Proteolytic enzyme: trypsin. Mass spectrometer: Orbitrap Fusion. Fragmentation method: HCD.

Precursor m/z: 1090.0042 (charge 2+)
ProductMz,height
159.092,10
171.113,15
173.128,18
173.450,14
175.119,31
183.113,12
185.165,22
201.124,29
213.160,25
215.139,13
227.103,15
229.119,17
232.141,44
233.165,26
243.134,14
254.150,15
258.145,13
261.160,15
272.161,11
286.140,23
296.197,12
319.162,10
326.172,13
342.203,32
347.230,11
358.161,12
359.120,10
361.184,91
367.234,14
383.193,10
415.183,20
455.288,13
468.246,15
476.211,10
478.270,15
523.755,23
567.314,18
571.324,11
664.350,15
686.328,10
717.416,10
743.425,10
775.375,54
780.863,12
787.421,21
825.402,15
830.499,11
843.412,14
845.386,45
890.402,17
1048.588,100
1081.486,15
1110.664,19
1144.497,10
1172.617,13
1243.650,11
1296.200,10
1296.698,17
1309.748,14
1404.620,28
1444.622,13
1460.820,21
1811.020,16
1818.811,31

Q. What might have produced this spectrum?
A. {"LFNDEVNWDRDWLDEGR": "90%"}

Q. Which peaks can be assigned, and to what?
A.
  361.184 y3
  775.375 y6
  845.386 y13^2
  232.141 y2
  175.119 y1
  1818.811 b14
  1404.620 b11
  233.165 a2
  523.755 y8^2
  415.183 int(LDEG)
  890.402 y7
  261.160 b2
  1081.486 parent-NH3^2
  1444.622 y11-NH3
  780.863 y12^2
  358.161 int(LDE)
  359.120 int(NDE)
  476.211 y4
  1144.497 y9-NH3
  159.092 W immonium

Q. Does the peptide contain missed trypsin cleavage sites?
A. The peptide has 1, after R10.

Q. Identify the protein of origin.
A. Metallo-beta-lactamase domain protein (HMPREF0397_1186, D5RDA1), residues 180 to 196.

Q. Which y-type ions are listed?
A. y1, y2, y3, y4, y6, y7, y8, y12 and y13.

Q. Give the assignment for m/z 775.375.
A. The peak at m/z 775.375 is the ion y6, which here means the last 6 residues (WLDEGR), charge 1+.